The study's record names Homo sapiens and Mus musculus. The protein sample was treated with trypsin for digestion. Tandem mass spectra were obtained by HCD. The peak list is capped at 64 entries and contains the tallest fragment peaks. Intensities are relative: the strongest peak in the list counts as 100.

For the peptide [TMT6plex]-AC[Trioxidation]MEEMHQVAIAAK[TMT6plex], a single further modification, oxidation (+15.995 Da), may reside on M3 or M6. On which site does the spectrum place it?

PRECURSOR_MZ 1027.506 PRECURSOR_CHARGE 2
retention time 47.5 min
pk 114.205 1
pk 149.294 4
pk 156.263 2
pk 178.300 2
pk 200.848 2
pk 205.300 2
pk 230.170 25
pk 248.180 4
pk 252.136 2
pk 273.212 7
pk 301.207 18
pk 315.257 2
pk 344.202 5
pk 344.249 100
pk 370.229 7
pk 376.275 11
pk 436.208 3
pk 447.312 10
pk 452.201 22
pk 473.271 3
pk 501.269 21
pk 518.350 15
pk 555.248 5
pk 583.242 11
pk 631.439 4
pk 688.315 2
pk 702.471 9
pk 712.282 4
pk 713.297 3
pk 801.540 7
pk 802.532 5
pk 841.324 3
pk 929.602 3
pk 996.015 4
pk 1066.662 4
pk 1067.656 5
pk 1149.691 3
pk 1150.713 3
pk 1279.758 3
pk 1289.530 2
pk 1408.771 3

There is a fit between b3 at 583.242, b4 at 712.282 and b5 at 841.324 and M6, and none between b3 at 583.242, b4 at 712.282 and b5 at 841.324 and M3. The site is M6, that is, [TMT6plex]-AC[Trioxidation]MEEM[Oxidation]HQVAIAAK[TMT6plex].

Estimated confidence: 90%
Fragment matches: 230.170 [intact tag] | 273.212 [a1] | 301.207 [b1] | 376.275 [y1] | 447.312 [y2] | 452.201 [b2] | 518.350 [y3] | 555.248 [a3] | 583.242 [b3] | 631.439 [y4] | 702.471 [y5] | 712.282 [b4] | 801.540 [y6] | 841.324 [b5] | 929.602 [y7] | 1066.662 [y8] | 1067.656 [y8 isotope] | 1149.691 [y9-CH4SO]